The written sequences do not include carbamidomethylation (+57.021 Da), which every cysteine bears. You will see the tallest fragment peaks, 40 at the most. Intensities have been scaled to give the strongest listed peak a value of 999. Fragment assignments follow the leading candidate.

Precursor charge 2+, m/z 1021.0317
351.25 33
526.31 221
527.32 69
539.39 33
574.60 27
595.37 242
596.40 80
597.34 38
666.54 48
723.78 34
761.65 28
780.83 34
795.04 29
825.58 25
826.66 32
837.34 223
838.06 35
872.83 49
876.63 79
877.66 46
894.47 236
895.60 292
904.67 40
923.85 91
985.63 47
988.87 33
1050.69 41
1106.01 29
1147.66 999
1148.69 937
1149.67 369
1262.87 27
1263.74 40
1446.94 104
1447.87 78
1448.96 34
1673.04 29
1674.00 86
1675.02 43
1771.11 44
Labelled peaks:
595.37	y5
825.58	y7 +TE
1050.69	y9 +PK
1147.66	y10 +P
574.60	y10(2+)
1262.87	y11 +D
1673.04	y15
837.34	y15(2+)
872.83	y16(2+) +A
666.54	b7
894.47	b9 +LD
1446.94	b14
351.25	b4-H2O
761.65	b8-H2O
596.40	y5+i
1447.87	b14+i
Peptide: PVTAPAELDPPKTEPPEPR, probability 0.90
Calculated mass: 2040.0528 Da | Cleavages seen: 8 of 18 | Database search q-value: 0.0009 | Residues the ladder does not order: P1-T3, P5-E7, P11-K12, T13-E14, P15-R19

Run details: The specimen is from Drosophila melanogaster. tagged TIM or PER with kinases, plus PRL-1 or PRL-1 dsRNA. Recorded for this sample: strain: S2; material: cells, immunoprecipitated gel band. The peptides result from digestion with trypsin. For these measurements the instrument was LTQ Orbitrap Elite and fragmentation was done by CID. Fragment masses are of low resolution, good to about 0.5 m/z.